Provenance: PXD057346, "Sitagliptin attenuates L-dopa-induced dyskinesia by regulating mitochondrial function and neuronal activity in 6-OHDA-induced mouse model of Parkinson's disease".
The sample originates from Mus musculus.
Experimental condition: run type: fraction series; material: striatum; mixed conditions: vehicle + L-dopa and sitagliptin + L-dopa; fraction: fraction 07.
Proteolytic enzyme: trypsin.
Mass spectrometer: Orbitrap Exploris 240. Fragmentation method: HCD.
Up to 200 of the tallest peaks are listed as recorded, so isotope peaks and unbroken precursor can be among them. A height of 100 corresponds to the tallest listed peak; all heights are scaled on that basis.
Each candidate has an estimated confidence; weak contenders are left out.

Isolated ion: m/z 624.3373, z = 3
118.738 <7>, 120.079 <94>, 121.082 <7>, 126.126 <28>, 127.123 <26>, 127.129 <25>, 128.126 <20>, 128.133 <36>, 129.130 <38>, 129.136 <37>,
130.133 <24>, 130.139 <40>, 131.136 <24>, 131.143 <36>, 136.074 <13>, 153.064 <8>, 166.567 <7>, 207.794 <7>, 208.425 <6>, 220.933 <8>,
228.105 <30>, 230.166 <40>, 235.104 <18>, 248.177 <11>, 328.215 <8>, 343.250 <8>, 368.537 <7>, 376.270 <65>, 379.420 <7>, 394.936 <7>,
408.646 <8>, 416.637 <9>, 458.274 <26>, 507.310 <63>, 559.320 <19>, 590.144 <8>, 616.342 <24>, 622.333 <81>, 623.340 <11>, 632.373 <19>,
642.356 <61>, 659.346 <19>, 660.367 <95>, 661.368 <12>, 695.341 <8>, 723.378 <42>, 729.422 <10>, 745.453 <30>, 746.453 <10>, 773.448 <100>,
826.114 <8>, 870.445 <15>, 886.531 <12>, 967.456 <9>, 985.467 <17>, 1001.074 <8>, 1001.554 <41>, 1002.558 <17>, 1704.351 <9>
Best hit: [TMT6plex]-LDTTLIDFTDMK[TMT6plex]
Probability: 0.99
Modified residues: a TMT 6/10/11-plex tag on the N-terminus and a TMT 6/10/11-plex tag on K12
Chemical formula: C78[13C]8H141N15[15N]2O26S
Theoretical neutral mass: 1870.0163 Da
Bond coverage: 11 of 11
Taxon: Mus musculus
Interpreted peaks: 120.079 is imm F, 121.082 is imm F M+1, 126.126 is reporter, 127.123 is reporter, 127.129 is reporter, 128.126 is reporter, 128.133 is reporter, 129.130 is reporter, 129.136 is reporter, 130.133 is reporter, 130.139 is reporter, 131.136 is reporter, 131.143 is reporter, 230.166 is whole tag, 343.250 is b1, 376.270 is y1, 458.274 is b2, 507.310 is y2, 559.320 is b3, 622.333 is y3, 623.340 is y3 M+1, 632.373 is a4, 642.356 is b4-18, 660.367 is b4, 661.368 is b4 M+1, 723.378 is y4, 745.453 is a5, 746.453 is a5 M+1, 773.448 is b5, 870.445 is y5, 886.531 is b6, 967.456 is y6-18, 985.467 is y6, 1001.554 is b7, 1002.558 is b7 M+1